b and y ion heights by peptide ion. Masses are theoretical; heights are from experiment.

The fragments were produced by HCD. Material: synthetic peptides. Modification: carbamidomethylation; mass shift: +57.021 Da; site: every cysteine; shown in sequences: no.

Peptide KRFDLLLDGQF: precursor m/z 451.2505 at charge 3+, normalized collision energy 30
<pre>
• 166.086 → 100 <y1>
• 274.153 → 2 <b4²⁺>
• 285.203 → 1 <b2>
• 294.145 → 1 <y2>
• 330.695 → 4 <b5²⁺>
• 351.166 → 1 <y3>
• 387.237 → 19 <b6²⁺>
• 443.779 → 15 <b7²⁺>
• 501.293 → 21 <b8²⁺>
• 529.803 → 12 <b9²⁺>
• 547.299 → 8 <b4>
• 593.833 → 4 <b10²⁺>
• 660.383 → 10 <b5>
• 773.467 → 17 <b6>
• 886.551 → 5 <b7>
• 1001.578 → 2 <b8>
• 1058.599 → 2 <b9>
</pre>

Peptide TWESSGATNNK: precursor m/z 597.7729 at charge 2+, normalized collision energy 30
<pre>
• 147.113 → 2 <y1>
• 288.134 → 73 <b2>
• 346.172 → 1 <y7²⁺>
• 375.199 → 7 <y3>
• 417.177 → 12 <b3>
• 476.246 → 10 <y4>
• 504.209 → 2 <b4>
• 547.283 → 5 <y5>
• 604.305 → 16 <y6>
• 691.337 → 21 <y7>
• 778.369 → 61 <y8>
• 907.412 → 100 <y9>
• 1048.433 → 1 <b10>
• 1093.491 → 1 <y10>
</pre>

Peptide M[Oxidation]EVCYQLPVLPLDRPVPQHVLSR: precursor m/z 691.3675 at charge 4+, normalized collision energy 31
<pre>
• 175.119 → 5 <y1>
• 262.151 → 1 <y2>
• 277.085 → 15 <b2>
• 306.185 → 2 <y5²⁺>
• 375.235 → 3 <y3>
• 376.154 → 19 <b3>
• 418.741 → 1 <y7²⁺>
• 474.303 → 4 <y4>
• 505.291 → 9 <y13³⁺>
• 536.184 → 11 <b4>
• 542.986 → 3 <y14³⁺>
• 594.852 → 12 <y10²⁺>
• 608.360 → 11 <y16³⁺>
• 611.362 → 4 <y5>
• 652.365 → 2 <y11²⁺>
• 699.248 → 5 <b5>
• 708.907 → 3 <y12²⁺>
• 739.421 → 3 <y6>
• 757.434 → 79 <y13²⁺>
• 813.976 → 29 <y14²⁺>
• 827.306 → 9 <b6>
• 834.440 → 1 <b21³⁺>
• 836.474 → 4 <y7>
• 863.510 → 12 <y15²⁺>
• 912.036 → 100 <y16²⁺>
• 914.460 → 1 <b15²⁺>
• 940.390 → 9 <b7>
• 968.578 → 9 <y17²⁺>
• 1032.595 → 6 <y9>
• 1032.607 → 6 <y18²⁺>
• 1114.139 → 2 <y19²⁺>
</pre>

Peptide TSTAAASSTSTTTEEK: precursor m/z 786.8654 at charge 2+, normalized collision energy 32
<pre>
• 147.113 → 3 <y1>
• 189.087 → 12 <b2>
• 276.155 → 7 <y2>
• 290.135 → 9 <b3>
• 361.172 → 10 <b4>
• 405.198 → 7 <y3>
• 432.209 → 11 <b5>
• 503.246 → 5 <b6>
• 506.246 → 15 <y4>
• 571.265 → 2 <y11²⁺>
• 590.278 → 3 <b7>
• 607.293 → 14 <y5>
• 708.341 → 13 <y6>
• 778.358 → 2 <b9>
• 795.373 → 27 <y7>
• 896.421 → 29 <y8>
• 966.437 → 1 <b11>
• 983.453 → 51 <y9>
• 1070.485 → 100 <y10>
• 1141.522 → 86 <y11>
• 1212.559 → 57 <y12>
• 1283.596 → 24 <y13>
• 1384.644 → 7 <y14>
</pre>

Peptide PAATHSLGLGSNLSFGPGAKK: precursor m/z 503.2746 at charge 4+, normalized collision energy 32
<pre>
• 147.113 → 15 <y1>
• 169.097 → 20 <b2>
• 239.624 → 19 <b5²⁺>
• 240.134 → 10 <b3>
• 250.663 → 20 <y5²⁺>
• 275.208 → 13 <y2>
• 279.174 → 19 <y6²⁺>
• 283.140 → 35 <b6²⁺>
• 339.682 → 6 <b7²⁺>
• 341.182 → 4 <b4>
• 346.245 → 4 <y3>
• 352.708 → 21 <y7²⁺>
• 368.193 → 20 <b8²⁺>
• 396.224 → 15 <y8²⁺>
• 403.266 → 10 <y4>
• 424.735 → 16 <b9²⁺>
• 452.766 → 7 <y9²⁺>
• 453.246 → 34 <b10²⁺>
• 478.241 → 11 <b5>
• 496.762 → 32 <b11²⁺>
• 500.319 → 57 <y5>
• 509.788 → 2 <y10²⁺>
• 553.304 → 4 <y11²⁺>
• 553.783 → 100 <b12²⁺>
• 557.341 → 99 <y6>
• 565.273 → 7 <b6>
• 581.814 → 11 <y12²⁺>
• 590.988 → 2 <y18³⁺>
• 610.325 → 18 <b13²⁺>
• 614.667 → 2 <y19³⁺>
• 638.346 → 11 <y20³⁺>
• 638.356 → 11 <y13²⁺>
• 653.841 → 8 <b14²⁺>
• 666.867 → 15 <y14²⁺>
• 678.357 → 8 <b7>
• 704.409 → 72 <y7>
• 723.409 → 5 <y15²⁺>
• 735.378 → 12 <b8>
• 766.925 → 2 <y16²⁺>
• 791.441 → 64 <y8>
• 804.412 → 2 <b17²⁺>
• 835.455 → 2 <y17²⁺>
• 848.462 → 10 <b9>
• 904.525 → 5 <y9>
• 992.516 → 8 <b11>
• 1018.568 → 2 <y10>
• 1105.600 → 1 <y11>
• 1106.559 → 6 <b12>
• 1162.621 → 2 <y12>
</pre>

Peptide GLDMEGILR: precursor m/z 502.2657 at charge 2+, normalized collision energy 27
<pre>
• 171.113 → 37 <b2>
• 175.119 → 11 <y1>
• 286.140 → 36 <b3>
• 288.203 → 9 <y2>
• 359.699 → 2 <y6²⁺>
• 458.309 → 47 <y4>
• 546.223 → 5 <b5>
• 587.351 → 53 <y5>
• 718.392 → 37 <y6>
• 833.419 → 100 <y7>
</pre>

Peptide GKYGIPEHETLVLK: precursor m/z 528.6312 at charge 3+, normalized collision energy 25
<pre>
• 136.074 → 1 <immonium Y>
• 147.113 → 9 <y1>
• 186.124 → 34 <b2>
• 260.197 → 6 <y2>
• 308.676 → 1 <b6²⁺>
• 349.187 → 8 <b3>
• 359.265 → 1 <y3>
• 373.198 → 1 <b7²⁺>
• 406.208 → 1 <b4>
• 420.253 → 9 <y7²⁺>
• 441.727 → 5 <b8²⁺>
• 472.349 → 1 <y4>
• 484.774 → 1 <y8²⁺>
• 506.248 → 3 <b9²⁺>
• 519.293 → 6 <b5>
• 533.301 → 70 <y9²⁺>
• 556.772 → 1 <b10²⁺>
• 573.397 → 4 <y5>
• 589.843 → 5 <y10²⁺>
• 613.314 → 4 <b11²⁺>
• 616.345 → 1 <b6>
• 618.353 → 25 <y11²⁺>
• 662.848 → 9 <b12²⁺>
• 699.885 → 100 <y12²⁺>
• 702.440 → 6 <y6>
• 719.390 → 4 <b13²⁺>
• 745.388 → 3 <b7>
• 839.499 → 3 <y7>
• 968.541 → 1 <y8>
• 1065.594 → 10 <y9>
• 1225.621 → 1 <b11>
</pre>

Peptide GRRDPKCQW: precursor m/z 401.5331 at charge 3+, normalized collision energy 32
<pre>
• 185.619 → 11 <b3²⁺>
• 205.097 → 10 <y1>
• 214.130 → 3 <b2>
• 243.133 → 100 <b4²⁺>
• 291.659 → 4 <b5²⁺>
• 355.706 → 10 <b6²⁺>
• 370.231 → 3 <b3>
• 435.722 → 6 <b7²⁺>
• 485.258 → 13 <b4>
• 493.186 → 2 <y3>
• 499.751 → 21 <b8²⁺>
• 582.311 → 4 <b5>
• 621.281 → 1 <y4>
• 718.334 → 4 <y5>
</pre>